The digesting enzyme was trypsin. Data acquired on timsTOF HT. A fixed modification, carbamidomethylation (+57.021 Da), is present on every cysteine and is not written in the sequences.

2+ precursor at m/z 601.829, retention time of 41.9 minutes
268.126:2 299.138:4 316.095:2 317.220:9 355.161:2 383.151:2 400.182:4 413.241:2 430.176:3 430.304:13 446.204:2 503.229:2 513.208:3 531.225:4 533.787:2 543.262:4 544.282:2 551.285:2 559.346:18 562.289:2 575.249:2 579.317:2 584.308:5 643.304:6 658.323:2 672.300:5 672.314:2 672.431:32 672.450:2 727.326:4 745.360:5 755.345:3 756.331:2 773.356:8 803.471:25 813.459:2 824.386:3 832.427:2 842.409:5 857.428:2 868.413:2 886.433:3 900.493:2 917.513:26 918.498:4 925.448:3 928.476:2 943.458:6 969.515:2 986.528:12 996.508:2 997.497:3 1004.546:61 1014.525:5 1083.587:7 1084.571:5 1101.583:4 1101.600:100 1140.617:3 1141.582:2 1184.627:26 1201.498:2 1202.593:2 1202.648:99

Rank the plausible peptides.
TPSNMLELGIK
Estimated confidence: very high

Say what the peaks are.
299.138 internal-PSN | 317.220 y3 | 400.182 b4 | 413.241 internal-LELG | 430.176 internal-PSNM | 430.304 y4 | 503.229 a5 | 531.225 b5 | 543.262 internal-PSNML | 559.346 y5 | 672.300 internal-PSNMLE | 672.431 y6 | 745.360 a7 | 755.345 b7-H2O | 756.331 b7-NH3 | 773.356 b7 | 803.471 y7 | 886.433 b8 | 900.493 y8-NH3 | 917.513 y8 | 925.448 b9-H2O | 943.458 b9 | 986.528 y9-H2O | 1004.546 y9 | 1083.587 y10-H2O | 1084.571 y10-NH3 | 1101.600 y10 | 1202.648 precursor